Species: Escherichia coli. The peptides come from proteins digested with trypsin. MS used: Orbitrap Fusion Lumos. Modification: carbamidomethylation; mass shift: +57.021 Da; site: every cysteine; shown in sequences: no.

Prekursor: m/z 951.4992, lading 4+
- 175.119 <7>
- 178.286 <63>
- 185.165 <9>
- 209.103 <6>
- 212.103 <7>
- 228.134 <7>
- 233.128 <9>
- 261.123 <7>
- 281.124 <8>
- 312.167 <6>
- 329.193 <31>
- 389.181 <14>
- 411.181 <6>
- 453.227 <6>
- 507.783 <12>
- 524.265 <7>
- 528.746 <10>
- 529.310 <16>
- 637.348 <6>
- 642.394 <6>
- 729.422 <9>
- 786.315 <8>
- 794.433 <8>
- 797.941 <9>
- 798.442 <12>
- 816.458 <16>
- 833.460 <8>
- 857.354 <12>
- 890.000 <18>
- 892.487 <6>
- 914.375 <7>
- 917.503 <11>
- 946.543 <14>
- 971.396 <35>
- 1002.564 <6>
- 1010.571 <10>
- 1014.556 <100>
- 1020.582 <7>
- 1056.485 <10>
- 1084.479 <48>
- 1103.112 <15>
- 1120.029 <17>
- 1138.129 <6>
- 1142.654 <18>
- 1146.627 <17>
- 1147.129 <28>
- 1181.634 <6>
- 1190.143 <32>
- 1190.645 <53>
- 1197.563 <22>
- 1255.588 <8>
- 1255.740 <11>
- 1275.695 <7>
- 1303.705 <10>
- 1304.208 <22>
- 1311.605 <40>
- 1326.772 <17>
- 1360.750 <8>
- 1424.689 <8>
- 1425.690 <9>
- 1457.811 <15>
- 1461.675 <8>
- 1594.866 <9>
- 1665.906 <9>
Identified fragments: {"175.119": "y1", "329.193": "y3", "529.310": "y5", "642.394": "y6", "729.422": "y7", "816.458": "y8", "917.503": "y9", "1014.556": "y10", "507.783": "y10^2", "1142.654": "y11", "1255.740": "y12", "1326.772": "y13", "1457.811": "y14", "1594.866": "y15", "797.941": "y15^2", "1665.906": "y16", "833.460": "y16^2", "890.000": "y17^2", "946.543": "y18^2", "1010.571": "y19^2", "1103.112": "y21^2", "1146.627": "y22^2", "1190.143": "y23^2", "1303.705": "y26^2", "786.315": "b7", "857.354": "b8", "914.375": "b9", "971.396": "b10", "1084.479": "b11", "1197.563": "b12", "1311.605": "b14", "1424.689": "b15", "312.167": "y3-NH3", "798.442": "y8-H2O", "1181.634": "y23-NH3^2", "1056.485": "a11", "209.103": "internal HA", "228.134": "internal GGI", "411.181": "internal AHMA", "453.227": "internal IAHM", "1147.129": "y22^2+i", "1190.645": "y23^2+i", "1304.208": "y26^2+i", "1425.690": "b15+i"}
First choice: DGFQSNHAGGILGGISSGQQIIAHMALKPTSSITVPGR (prob. 99%)
Monoisotopic mass: 3801.9584 Da
Intensity explained: 78%
Bond coverage: 27 of 37
Organism: Escherichia coli
Order taken from the database: D1-H7, G18-Q19, T34-V35, P36-G37